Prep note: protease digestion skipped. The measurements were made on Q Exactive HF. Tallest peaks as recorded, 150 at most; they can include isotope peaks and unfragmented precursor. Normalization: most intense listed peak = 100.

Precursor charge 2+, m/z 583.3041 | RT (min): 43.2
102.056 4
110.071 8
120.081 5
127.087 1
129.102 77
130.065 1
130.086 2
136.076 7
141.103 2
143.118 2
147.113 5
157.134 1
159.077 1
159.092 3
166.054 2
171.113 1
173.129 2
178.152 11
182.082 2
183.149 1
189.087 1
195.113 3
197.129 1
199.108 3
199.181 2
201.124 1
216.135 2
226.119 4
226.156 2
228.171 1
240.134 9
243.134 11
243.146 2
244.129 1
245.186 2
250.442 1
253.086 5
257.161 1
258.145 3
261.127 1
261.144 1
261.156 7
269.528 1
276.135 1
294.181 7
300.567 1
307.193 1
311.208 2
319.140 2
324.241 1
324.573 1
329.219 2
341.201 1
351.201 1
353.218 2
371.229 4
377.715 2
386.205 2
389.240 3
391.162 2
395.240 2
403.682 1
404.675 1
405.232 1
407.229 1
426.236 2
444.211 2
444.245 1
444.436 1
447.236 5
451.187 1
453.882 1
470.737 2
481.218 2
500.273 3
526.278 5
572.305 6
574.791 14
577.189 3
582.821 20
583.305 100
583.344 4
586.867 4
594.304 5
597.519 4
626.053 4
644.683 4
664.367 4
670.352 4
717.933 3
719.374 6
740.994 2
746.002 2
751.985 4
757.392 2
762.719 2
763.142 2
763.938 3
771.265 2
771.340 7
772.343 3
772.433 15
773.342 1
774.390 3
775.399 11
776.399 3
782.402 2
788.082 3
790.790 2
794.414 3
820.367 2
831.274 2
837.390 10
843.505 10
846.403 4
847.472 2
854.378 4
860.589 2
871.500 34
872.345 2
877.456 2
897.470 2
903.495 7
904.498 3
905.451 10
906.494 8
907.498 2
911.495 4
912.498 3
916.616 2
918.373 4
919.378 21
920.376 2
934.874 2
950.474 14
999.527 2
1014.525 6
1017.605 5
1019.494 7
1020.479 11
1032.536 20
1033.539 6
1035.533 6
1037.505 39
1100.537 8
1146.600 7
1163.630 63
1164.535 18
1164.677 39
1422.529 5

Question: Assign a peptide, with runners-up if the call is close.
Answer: KSINEFWNK
Confidence: 0.99

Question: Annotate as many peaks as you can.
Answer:
* 147.11 = y1
* 261.16 = y2
* 447.24 = y3
* 594.30 = y4
* 837.39 = y6
* 950.47 = y7
* 1037.51 = y8
* 216.14 = b2
* 329.22 = b3
* 572.31 = b5
* 719.37 = b6
* 905.45 = b7
* 1019.49 = b8
* 129.10 = y1-H2O
* 130.09 = y1-NH3
* 243.15 = y2-H2O
* 244.13 = y2-NH3
* 820.37 = y6-NH3
* 1020.48 = y8-NH3
* 199.11 = b2-NH3
* 311.21 = b3-H2O
* 426.24 = b4-NH3
* 877.46 = a7
* 574.79 = parent-NH3++
* 583.31 = parent++
* 391.16 = internal NEF
* 444.21 = internal SINE
* 102.06 = Imm-E
* 120.08 = Imm-F
* 159.09 = Imm-W
Likely also present: KEIEFQKEL (2+), giving b2 258.15, y2 261.14, b3 371.23, y3 389.24, b4 500.27, y5 664.37, b6 775.40, b7 903.50, y7 906.49, b8 1032.54, y8 1035.53